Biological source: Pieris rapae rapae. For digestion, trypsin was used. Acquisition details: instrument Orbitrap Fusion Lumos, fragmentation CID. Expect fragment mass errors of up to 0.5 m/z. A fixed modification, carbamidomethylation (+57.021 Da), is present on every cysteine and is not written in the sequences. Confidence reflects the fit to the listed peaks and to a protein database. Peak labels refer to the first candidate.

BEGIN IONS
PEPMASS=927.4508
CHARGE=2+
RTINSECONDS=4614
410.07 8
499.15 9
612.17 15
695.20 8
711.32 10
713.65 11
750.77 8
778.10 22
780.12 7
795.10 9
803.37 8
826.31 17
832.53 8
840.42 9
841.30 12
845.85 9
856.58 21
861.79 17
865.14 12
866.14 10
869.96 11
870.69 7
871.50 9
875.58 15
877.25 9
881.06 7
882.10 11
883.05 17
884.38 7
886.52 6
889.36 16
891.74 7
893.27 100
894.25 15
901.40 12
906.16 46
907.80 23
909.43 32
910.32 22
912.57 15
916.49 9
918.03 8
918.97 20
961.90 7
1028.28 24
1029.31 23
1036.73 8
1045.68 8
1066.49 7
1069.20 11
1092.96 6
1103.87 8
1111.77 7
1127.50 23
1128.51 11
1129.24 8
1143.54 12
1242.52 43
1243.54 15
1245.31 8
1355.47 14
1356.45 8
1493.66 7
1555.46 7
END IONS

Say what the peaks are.
410.07 b4-H2O, 499.15 b5, 612.17 b6, 711.32 y6, 713.65 y13++, 778.10 y14++, 826.31 b8, 840.42 y7, 869.96 y16++, 1028.28 y9, 1127.50 y10, 1128.51 y10 isotope, 1143.54 b11, 1242.52 y11, 1243.54 y11 isotope, 1355.47 y12, 1356.45 y12 isotope, 1493.66 b15

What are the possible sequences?
1. DAIQAIDVGMEGHGVWR, firm

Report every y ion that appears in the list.
y6, y7, y9, y10, y11, y12, y13, y14 and y16.